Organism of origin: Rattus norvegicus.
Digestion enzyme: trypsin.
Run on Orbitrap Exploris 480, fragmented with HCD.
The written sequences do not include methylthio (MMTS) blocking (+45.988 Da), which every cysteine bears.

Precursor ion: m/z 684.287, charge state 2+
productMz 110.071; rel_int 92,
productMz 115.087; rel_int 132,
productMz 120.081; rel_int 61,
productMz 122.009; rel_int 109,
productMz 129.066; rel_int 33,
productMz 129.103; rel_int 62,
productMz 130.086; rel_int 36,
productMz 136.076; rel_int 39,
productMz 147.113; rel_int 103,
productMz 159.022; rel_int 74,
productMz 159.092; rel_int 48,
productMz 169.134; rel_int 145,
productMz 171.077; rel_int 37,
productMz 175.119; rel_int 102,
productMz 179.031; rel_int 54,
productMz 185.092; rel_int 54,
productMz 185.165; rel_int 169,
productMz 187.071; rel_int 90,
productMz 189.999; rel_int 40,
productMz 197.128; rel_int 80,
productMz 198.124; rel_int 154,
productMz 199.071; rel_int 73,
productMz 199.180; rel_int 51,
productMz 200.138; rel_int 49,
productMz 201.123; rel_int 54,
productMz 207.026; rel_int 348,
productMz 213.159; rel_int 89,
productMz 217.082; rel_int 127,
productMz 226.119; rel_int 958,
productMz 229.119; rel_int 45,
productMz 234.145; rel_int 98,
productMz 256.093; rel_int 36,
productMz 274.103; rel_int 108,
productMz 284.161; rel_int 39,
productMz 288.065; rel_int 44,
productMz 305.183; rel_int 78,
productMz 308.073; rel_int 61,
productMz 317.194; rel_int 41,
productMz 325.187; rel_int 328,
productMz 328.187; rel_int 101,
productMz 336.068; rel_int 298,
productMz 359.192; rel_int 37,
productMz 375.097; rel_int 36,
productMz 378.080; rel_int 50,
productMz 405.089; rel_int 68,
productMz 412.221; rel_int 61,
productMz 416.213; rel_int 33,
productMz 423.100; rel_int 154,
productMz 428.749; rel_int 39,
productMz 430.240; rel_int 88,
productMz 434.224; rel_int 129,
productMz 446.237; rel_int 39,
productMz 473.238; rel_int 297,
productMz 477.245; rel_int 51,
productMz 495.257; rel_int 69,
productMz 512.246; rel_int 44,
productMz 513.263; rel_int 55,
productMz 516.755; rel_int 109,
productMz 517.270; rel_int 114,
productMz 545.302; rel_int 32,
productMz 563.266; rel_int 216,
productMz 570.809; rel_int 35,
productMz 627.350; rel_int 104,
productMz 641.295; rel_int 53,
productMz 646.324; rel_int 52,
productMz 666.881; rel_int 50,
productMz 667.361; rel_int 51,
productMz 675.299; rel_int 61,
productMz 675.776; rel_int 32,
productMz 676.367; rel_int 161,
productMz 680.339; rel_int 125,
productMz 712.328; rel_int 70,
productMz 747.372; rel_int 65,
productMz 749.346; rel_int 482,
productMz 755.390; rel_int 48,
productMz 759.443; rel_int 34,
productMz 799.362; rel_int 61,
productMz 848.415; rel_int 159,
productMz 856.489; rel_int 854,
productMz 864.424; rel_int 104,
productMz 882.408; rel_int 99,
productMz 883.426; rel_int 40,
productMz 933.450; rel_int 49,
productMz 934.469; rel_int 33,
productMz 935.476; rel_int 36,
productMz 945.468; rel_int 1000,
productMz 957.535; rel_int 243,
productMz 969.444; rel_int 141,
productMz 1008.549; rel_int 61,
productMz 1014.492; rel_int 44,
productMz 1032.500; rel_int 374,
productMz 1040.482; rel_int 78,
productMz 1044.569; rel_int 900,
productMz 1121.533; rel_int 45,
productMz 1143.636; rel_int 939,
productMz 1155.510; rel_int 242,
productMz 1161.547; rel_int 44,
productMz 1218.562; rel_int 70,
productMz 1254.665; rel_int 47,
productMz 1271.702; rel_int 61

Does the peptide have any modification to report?
No, there is none to report.

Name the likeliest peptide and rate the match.
CGESPVWEEASK [firm]

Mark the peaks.
122.009 a1+
129.103 y1-H2O+
130.086 y1-NH3+
147.113 y1+
159.092 Imm-W
179.031 a2+
207.026 b2+
234.145 y2+
256.093 internal GES-H2O
274.103 internal GES
284.161 internal SPV
305.183 y3+
308.073 a3+
336.068 b3+
405.089 b4-H2O+
416.213 y4-H2O+
423.100 b4+
434.224 y4+
473.238 y8++
516.755 y9++
563.266 y5+
641.295 internal PVWEE
675.776 precursor-NH3++
712.328 internal PVWEEA
749.346 y6+
848.415 y7+
945.468 y8+
1014.492 y9-H2O+
1032.500 y9+
1161.547 y10+
1218.562 y11+

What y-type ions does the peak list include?
y1, y2, y3, y4, y5, y6, y7, y8, y9, y10 and y11.

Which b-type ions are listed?
b2, b3 and b4.

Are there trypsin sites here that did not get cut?
It has none.

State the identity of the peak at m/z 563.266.
The identity of the m/z 563.266 peak is y5+: the last 5 residues (EEASK), charge 1+.